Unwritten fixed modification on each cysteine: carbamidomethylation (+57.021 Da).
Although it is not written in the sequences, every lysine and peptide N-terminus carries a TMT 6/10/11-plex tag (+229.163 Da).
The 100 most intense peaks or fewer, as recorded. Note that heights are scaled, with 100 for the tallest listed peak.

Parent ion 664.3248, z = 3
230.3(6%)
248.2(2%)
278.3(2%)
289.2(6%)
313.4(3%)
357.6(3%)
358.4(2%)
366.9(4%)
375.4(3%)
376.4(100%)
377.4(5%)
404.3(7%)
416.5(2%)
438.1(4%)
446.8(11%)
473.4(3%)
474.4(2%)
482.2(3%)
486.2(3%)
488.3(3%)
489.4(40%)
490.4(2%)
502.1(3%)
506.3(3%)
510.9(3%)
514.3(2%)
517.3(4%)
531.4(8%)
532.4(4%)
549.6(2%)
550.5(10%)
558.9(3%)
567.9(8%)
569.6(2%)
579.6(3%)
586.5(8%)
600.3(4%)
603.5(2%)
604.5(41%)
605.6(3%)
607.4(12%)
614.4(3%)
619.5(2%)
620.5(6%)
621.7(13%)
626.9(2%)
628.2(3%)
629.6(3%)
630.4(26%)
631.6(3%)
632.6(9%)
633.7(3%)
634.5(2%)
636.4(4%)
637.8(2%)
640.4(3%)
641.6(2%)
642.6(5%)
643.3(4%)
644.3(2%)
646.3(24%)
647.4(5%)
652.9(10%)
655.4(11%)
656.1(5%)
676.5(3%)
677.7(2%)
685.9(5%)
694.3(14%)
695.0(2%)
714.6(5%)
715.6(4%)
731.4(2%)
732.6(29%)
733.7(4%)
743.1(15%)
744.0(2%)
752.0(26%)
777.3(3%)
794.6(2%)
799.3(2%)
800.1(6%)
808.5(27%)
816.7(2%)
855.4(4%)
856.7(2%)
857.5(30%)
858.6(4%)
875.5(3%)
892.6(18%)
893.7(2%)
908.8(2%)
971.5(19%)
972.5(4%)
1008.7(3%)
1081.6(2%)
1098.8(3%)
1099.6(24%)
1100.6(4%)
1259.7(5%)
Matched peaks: 376.4 y1, 489.4 y2, 604.5 y3, 732.6 y4, 892.6 y5, 446.8 y5^2, 510.9 y6^2, 567.9 y7^2, 506.3 b2, 607.4 b3, 857.5 b5, 971.5 b6, 1099.6 b7, 550.5 b7^2, 1259.7 b8, 630.4 b8^2, 752.0 b10^2, 586.5 y3-H2O, 714.6 y4-H2O, 875.5 y5-NH3, 676.5 b4-H2O, 1081.6 b7-H2O, 743.1 b10-H2O^2, 694.3 b9^2 or b4, 490.4 y2 isotope, 605.6 y3 isotope, 733.7 y4 isotope, 858.6 b5 isotope, 893.7 y5 isotope, 972.5 b6 isotope, 1100.6 b7 isotope
Proposed peptide: M[Oxidation]ETSYNQCQDLK (99%)
Modifications: oxidation on M1
Calculated mass: 1989.9542 Da
Mass error: -0.8 ppm
Matched intensity: 62%
Bond coverage: 9 of 11
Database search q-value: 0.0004
Protein match: CAP-Gly domain-containing linker protein 1 (Clip1, Q922J3)
Precursor neutral mass: 1989.953 Da
Residues the ladder does not order: M1-E2, S4-Y5

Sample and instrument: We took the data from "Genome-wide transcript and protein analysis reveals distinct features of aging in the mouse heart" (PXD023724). Sampled organism(s): Mus musculus. Experimental condition: strain: Diversity Outbred; material: heart; mixed in run: 10 mice of ages 6, 12 and 18 months, both sexes. Protein cleavage by trypsin. The spectra come from Orbitrap Fusion, and fragmentation was by CID. Fragment m/z values are accurate only to about 0.5.